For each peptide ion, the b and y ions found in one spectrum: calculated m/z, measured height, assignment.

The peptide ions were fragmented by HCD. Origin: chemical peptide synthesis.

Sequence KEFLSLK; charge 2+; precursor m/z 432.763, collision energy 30
- 147.113 | 581 [y1]
- 258.145 | 73 [b2]
- 260.197 | 189 [y2]
- 347.229 | 377 [y3]
- 405.213 | 45 [b3]
- 460.313 | 174 [y4]
- 518.297 | 57 [b4]
- 605.329 | 128 [b5]
- 607.381 | 686 [y5]
- 718.413 | 229 [b6]
- 736.424 | 1000 [y6]

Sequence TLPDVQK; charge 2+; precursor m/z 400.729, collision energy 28
- 147.113 | 443 [y1]
- 215.139 | 250 [b2]
- 275.171 | 73 [y2]
- 293.663 | 394 [y5^2]
- 374.240 | 89 [y3]
- 489.267 | 54 [y4]
- 586.320 | 1000 [y5]

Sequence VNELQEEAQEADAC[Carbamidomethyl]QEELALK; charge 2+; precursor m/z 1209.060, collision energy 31
- 147.113 | 169 [y1]
- 214.119 | 409 [b2]
- 260.197 | 210 [y2]
- 331.234 | 379 [y3]
- 343.161 | 1000 [b3]
- 444.318 | 292 [y4]
- 456.245 | 271 [b4]
- 573.361 | 201 [y5]
- 584.304 | 183 [b5]
- 702.403 | 210 [y6]
- 713.346 | 197 [b6]
- 830.462 | 158 [y7]
- 842.389 | 164 [b7]
- 913.426 | 144 [b8]
- 981.441 | 17 [y17^2]
- 990.492 | 311 [y8]
- 1041.485 | 97 [b9]
- 1061.530 | 444 [y9]
- 1159.526 | 24 [y20^2]
- 1170.527 | 79 [b10]
- 1176.557 | 494 [y10]
- 1241.564 | 24 [b11]
- 1247.594 | 631 [y11]
- 1356.591 | 21 [b12]
- 1376.636 | 595 [y12]
- 1504.695 | 312 [y13]
- 1575.732 | 478 [y14]
- 1704.775 | 304 [y15]
- 1833.817 | 218 [y16]
- 1961.876 | 58 [y17]

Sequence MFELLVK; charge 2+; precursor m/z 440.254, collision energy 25
- 147.113 | 84 [y1]
- 246.181 | 87 [y2]
- 279.116 | 163 [b2]
- 359.265 | 62 [y3]
- 374.734 | 36 [y6^2]
- 408.159 | 42 [b3]
- 472.349 | 128 [y4]
- 521.243 | 24 [b4]
- 601.392 | 688 [y5]
- 634.327 | 14 [b5]
- 748.460 | 1000 [y6]

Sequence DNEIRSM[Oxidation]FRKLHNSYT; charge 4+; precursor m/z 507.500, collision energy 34
- 120.066 | 1000 [y1]
- 230.077 | 145 [b2]
- 283.129 | 64 [y2]
- 359.120 | 28 [b3]
- 515.265 | 48 [b12^3]
- 519.265 | 15 [y12^3]
- 553.279 | 48 [b13^3]
- 556.959 | 70 [y13^3]
- 582.290 | 166 [b14^3]
- 599.974 | 96 [y14^3]
- 636.644 | 78 [b15^3]
- 637.988 | 21 [y15^3]
- 703.864 | 24 [b11^2]
- 772.394 | 24 [b12^2]

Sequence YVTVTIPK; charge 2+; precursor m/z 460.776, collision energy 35
- 147.113 | 377 [y1]
- 244.166 | 1000 [y2]
- 263.139 | 188 [b2]
- 357.250 | 88 [y3]
- 364.187 | 38 [b3]
- 458.297 | 106 [y4]
- 557.366 | 58 [y5]
- 658.413 | 498 [y6]
- 757.482 | 61 [y7]

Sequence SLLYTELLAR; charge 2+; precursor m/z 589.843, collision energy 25
- 175.119 | 44 [y1]
- 201.123 | 968 [b2]
- 246.156 | 138 [y2]
- 314.207 | 600 [b3]
- 351.711 | 14 [y6^2]
- 359.240 | 106 [y3]
- 433.243 | 38 [y7^2]
- 472.324 | 138 [y4]
- 477.271 | 82 [b4]
- 489.785 | 162 [y8^2]
- 546.327 | 13 [y9^2]
- 578.318 | 27 [b5]
- 601.367 | 228 [y5]
- 702.414 | 851 [y6]
- 707.361 | 15 [b6]
- 820.445 | 16 [b7]
- 865.478 | 1000 [y7]
- 933.529 | 6 [b8]
- 978.562 | 580 [y8]
- 1004.566 | 3 [b9]